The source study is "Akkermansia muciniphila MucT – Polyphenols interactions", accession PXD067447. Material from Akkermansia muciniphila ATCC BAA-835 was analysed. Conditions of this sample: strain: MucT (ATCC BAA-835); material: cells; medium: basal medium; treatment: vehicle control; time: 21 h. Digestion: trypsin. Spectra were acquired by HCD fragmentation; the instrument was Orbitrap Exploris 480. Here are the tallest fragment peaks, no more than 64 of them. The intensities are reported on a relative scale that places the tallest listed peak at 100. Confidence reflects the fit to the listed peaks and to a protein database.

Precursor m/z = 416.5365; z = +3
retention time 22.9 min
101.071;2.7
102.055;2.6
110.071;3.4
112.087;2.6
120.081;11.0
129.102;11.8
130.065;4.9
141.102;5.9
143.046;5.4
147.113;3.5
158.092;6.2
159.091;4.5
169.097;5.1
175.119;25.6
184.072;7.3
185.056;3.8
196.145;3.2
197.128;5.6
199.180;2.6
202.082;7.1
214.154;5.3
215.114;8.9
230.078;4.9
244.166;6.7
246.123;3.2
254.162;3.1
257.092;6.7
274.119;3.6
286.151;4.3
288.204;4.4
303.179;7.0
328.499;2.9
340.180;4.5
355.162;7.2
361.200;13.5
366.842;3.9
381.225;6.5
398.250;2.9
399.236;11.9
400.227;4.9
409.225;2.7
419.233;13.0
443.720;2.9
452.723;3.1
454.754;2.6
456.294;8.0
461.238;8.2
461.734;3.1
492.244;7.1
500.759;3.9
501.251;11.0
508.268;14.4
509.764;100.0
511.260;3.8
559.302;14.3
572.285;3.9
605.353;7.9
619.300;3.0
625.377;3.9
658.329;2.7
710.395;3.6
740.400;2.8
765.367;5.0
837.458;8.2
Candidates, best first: {"NDPREQFWR": "confident, 99%"}
Calculated mass: 1246.5843 Da | Intensity explained: 52% | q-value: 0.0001 | Source protein: Glycosyl transferase family 8 (Amuc_0753, B2UQ54) | Order not shown by the fragments: N1-D2, E5-Q6
Peak identities:
101.071;2.7 imm Q
102.055;2.6 imm E
110.071;3.4 n/a
112.087;2.6 imm R-NH3
120.081;11.0 imm F
129.102;11.8 n/a
130.065;4.9 n/a
141.102;5.9 n/a
143.046;5.4 n/a
147.113;3.5 n/a
158.092;6.2 y_1-NH3
159.091;4.5 imm W
169.097;5.1 n/a
175.119;25.6 y_1
184.072;7.3 n/a
185.056;3.8 n/a
196.145;3.2 n/a
197.128;5.6 n/a
199.180;2.6 n/a
202.082;7.1 a_2
214.154;5.3 n/a
215.114;8.9 n/a
230.078;4.9 b_2
244.166;6.7 n/a
246.123;3.2 y_3-NH3 2+
254.162;3.1 PR internal
257.092;6.7 n/a
274.119;3.6 n/a
286.151;4.3 RE internal
288.204;4.4 n/a
303.179;7.0 n/a
328.499;2.9 n/a
340.180;4.5 y_7 3+
355.162;7.2 n/a
361.200;13.5 y_2
366.842;3.9 n/a
381.225;6.5 n/a
398.250;2.9 n/a
399.236;11.9 n/a
400.227;4.9 n/a
409.225;2.7 n/a
419.233;13.0 n/a
443.720;2.9 n/a
452.723;3.1 y_6-NH3 2+
454.754;2.6 n/a
456.294;8.0 n/a
461.238;8.2 y_6 2+
461.734;3.1 n/a
492.244;7.1 n/a
500.759;3.9 y_7-H2O 2+
501.251;11.0 y_7-NH3 2+
508.268;14.4 y_3
509.764;100.0 y_7 2+
511.260;3.8 PREQ internal
559.302;14.3 n/a
572.285;3.9 n/a
605.353;7.9 n/a
619.300;3.0 y_4-NH3
625.377;3.9 n/a
658.329;2.7 PREQF internal
710.395;3.6 n/a
740.400;2.8 n/a
765.367;5.0 y_5
837.458;8.2 n/a